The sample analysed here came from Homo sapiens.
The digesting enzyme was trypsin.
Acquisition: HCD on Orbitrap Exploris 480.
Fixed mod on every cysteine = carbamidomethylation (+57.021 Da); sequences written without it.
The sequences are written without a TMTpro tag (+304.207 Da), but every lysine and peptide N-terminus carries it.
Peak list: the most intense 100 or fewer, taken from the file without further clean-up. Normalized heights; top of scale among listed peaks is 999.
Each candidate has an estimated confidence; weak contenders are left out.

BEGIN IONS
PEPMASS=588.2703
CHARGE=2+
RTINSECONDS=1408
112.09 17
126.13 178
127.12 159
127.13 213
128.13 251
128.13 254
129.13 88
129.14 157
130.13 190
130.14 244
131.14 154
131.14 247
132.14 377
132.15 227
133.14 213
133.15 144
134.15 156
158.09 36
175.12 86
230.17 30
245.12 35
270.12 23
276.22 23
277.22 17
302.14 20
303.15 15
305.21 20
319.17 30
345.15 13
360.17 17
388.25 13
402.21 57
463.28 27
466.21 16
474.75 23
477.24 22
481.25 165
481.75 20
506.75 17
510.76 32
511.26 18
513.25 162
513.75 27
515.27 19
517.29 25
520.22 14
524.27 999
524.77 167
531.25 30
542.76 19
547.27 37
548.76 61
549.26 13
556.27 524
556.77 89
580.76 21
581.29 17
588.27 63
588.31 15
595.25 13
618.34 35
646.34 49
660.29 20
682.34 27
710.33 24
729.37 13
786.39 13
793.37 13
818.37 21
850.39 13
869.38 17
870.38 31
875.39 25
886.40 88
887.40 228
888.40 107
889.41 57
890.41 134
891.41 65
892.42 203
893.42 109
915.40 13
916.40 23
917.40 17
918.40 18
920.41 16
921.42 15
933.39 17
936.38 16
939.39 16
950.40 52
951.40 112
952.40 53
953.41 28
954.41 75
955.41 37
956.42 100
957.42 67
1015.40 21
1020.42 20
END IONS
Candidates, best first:
1) M(ox)EEM(ox)GSR (prob. 90%)
Modifications: oxidation on M1 and oxidation on M4
Share of listed intensity explained: 54%
Protein's organism: Homo sapiens
Peak assignments: 175.12 y1, 319.17 y3, 466.21 y4, 595.25 y5, 581.29 b2, 710.33 b3, 158.09 y1-NH3, 245.12 y2-NH3, 302.14 y3-NH3, 402.21 y4-CH4SO, 531.25 y5-CH4SO, 660.29 y6-CH4SO, 517.29 b2-CH4SO, 646.34 b3-CH4SO, 793.37 b4-CH4SO, 850.39 b5-CH4SO, 682.34 a3, 556.27 precursor-CH4SO^2, 588.27 precursor^2, 112.09 Imm-R-NH3, 305.21 cleaved tag, 126.13 reporter, 127.12 reporter, 127.13 reporter, 128.13 reporter, 128.13 reporter, 129.13 reporter, 129.14 reporter, 130.13 reporter, 130.14 reporter, 131.14 reporter, 131.14 reporter, 132.14 reporter, 132.15 reporter, 133.14 reporter, 133.15 reporter, 134.15 reporter, 556.77 precursor-CH4SO^2+i